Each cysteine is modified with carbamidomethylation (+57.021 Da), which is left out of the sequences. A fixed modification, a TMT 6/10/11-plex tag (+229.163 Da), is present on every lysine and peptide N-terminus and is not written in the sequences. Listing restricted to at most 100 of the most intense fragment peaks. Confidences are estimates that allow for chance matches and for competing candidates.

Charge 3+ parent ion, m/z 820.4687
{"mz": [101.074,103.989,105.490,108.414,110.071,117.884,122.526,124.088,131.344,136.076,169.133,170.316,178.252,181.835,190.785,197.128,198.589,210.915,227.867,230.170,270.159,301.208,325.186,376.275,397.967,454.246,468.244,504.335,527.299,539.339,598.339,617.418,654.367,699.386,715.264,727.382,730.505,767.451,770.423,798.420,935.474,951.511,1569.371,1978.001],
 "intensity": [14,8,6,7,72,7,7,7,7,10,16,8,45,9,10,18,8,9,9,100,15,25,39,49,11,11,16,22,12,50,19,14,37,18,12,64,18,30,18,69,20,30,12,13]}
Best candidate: APEAEAHPVQIQTQLLQK, probability 0.99
Modifications: only the fixed ones; Formula: C104[13C]8H185N27[15N]2O32; Theoretical neutral mass: 2458.3950 Da; Cleavages seen: 10 of 17
Ions assigned: 110.071 (H immonium) | 230.170 (tag ion) | 301.208 (b(1)) | 325.186 (int PVQ) | 376.275 (y(1)) | 468.244 (b(7)++) | 504.335 (y(2)) | 527.299 (b(3)) | 598.339 (b(4)) | 617.418 (y(3)) | 699.386 (a(5)) | 727.382 (b(5)) | 730.505 (y(4)) | 770.423 (a(6)) | 798.420 (b(6)) | 935.474 (b(7))

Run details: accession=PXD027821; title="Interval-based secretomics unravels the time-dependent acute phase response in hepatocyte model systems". Sample source (organism): Homo sapiens. Secretomes dried, processed by SP3, digested with trypsin/LysC, TMT-labelled, pooled, high-pH reversed-phase fractionated into 8 fractions; nanoLC C18 50 cm, DDA on Q Exactive Plus or Orbitrap Fusion Lumos. Conditions of this sample: material: secretome (cell culture supernatant). Protease for the digest: trypsin.